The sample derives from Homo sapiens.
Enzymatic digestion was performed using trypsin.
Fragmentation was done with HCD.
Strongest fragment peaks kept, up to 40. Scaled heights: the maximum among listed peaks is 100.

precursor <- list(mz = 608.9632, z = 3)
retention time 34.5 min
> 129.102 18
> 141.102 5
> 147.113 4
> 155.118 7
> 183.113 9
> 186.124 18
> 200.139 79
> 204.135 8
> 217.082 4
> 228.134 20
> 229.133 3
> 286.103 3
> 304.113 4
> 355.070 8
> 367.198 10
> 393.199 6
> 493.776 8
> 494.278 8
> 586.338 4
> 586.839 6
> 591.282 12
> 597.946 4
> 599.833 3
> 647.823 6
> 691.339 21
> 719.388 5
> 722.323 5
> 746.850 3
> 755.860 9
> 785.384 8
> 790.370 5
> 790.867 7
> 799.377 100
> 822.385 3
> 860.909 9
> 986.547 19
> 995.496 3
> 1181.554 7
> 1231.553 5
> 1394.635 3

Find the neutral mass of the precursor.
1823.868 Da, i.e. (m/z − 1.00728) × 3.

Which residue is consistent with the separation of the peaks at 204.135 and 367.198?
Spacing 163.063 -> tyrosine (Y), residue mass 163.063.

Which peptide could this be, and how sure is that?
  NISESLGEQNRTEYGK, probability 99%

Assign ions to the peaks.
129.102 (y1-H2O), 147.113 (y1), 186.124 (y2-H2O), 200.139 (a2), 204.135 (y2), 217.082 (SE internal), 228.134 (b2), 286.103 (SES-H2O internal), 304.113 (SES internal), 367.198 (y3), 591.282 (y10²⁺), 647.823 (y11²⁺), 691.339 (y12²⁺), 746.850 (y13-H2O²⁺), 755.860 (y13²⁺), 790.370 (y14-H2O²⁺), 790.867 (y14-NH3²⁺), 799.377 (y14²⁺), 995.496 (y8), 1181.554 (y10)

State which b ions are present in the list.
b2.

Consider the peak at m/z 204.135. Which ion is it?
m/z 204.135: y2, the last 2 residues (GK), charge 1+.

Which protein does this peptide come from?
DNA endonuclease RBBP8 (RBBP8, Q99708), residues 411 to 426.

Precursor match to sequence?
Compared with the calculated m/z (608.9623), the error amounts to +1.5 ppm.